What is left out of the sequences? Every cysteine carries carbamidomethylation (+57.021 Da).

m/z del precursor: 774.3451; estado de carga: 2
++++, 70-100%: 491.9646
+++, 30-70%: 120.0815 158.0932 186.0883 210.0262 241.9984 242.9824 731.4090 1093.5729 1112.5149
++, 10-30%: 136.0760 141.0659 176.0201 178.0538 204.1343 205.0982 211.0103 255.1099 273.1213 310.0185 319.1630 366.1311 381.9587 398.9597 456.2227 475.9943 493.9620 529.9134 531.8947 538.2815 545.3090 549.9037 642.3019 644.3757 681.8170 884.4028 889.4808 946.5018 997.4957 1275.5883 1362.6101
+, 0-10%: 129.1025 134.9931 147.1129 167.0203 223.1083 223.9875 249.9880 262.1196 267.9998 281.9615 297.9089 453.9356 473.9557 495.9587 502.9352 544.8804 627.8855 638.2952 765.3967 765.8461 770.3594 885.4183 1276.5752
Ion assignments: y1 +K (147.1129); y2 +G (204.1343); y3 +D (319.1630); y4 +H (456.2227); y5 +W (642.3019); y6 +Q (770.3594); y7 +N (884.4028); y8 +I (997.4957); y9 +D (1112.5149); y10 +Y (1275.5883); y10(2+) (638.2952); y11 +S (1362.6101); y11(2+) (681.8170); b2 +NA (186.0883); b3 +S (273.1213); y1-H2O (129.1025); b3-H2O (255.1099); a2 (158.0932); prec-NH3(2+) (765.8461); SYD internal (366.1311); Y immonium (136.0760)
Peptide: NASYDINQWHDGK - 99%
PTMs: none; Molecular formula: C67H94N20O23; Precursor mass error: -2.9 ppm; Matched intensity: 35%; Backbone bonds with an ion: 11 of 12

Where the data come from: The protease here was trypsin. Note that the instrument was Q Exactive.